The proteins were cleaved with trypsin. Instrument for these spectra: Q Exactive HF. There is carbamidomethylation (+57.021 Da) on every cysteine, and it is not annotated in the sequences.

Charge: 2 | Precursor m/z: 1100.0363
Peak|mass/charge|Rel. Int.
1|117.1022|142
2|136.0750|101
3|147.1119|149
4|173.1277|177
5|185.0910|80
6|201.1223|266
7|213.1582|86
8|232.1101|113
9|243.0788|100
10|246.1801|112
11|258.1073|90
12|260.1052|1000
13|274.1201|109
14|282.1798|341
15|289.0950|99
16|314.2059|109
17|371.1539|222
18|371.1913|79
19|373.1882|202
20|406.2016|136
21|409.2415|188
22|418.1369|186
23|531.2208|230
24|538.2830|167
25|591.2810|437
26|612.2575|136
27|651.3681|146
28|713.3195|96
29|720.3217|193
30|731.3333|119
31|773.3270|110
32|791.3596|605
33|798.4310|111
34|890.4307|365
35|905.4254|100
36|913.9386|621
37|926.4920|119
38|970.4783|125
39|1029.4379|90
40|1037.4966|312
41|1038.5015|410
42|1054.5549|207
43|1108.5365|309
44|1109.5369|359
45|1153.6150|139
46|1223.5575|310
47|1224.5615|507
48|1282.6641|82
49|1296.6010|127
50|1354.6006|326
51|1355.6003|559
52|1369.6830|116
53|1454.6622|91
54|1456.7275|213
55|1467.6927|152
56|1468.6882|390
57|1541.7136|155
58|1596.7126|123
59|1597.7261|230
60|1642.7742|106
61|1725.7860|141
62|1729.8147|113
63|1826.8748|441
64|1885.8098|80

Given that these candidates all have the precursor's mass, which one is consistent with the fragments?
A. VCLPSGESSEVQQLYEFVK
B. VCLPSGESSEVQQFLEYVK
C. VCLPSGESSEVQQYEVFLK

Choice B, VCLPSGESSEVQQFLEYVK. The number of matched b and y ions is 16 for A, 19 for B and 15 for C.

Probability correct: 99%
Matched peaks: 136.0750 -> immonium Y, 147.1119 -> y(1), 232.1101 -> a(2), 246.1801 -> y(2), 260.1052 -> b(2), 371.1539 -> int(PSGE), 373.1882 -> b(3), 409.2415 -> y(3), 538.2830 -> y(4), 651.3681 -> y(5), 798.4310 -> y(6), 905.4254 -> y(16)-17^2, 913.9386 -> y(16)^2, 926.4920 -> y(7), 970.4783 -> y(17)^2, 1054.5549 -> y(8), 1153.6150 -> y(9), 1282.6641 -> y(10), 1369.6830 -> y(11), 1456.7275 -> y(12), 1642.7742 -> y(14), 1729.8147 -> y(15), 1826.8748 -> y(16)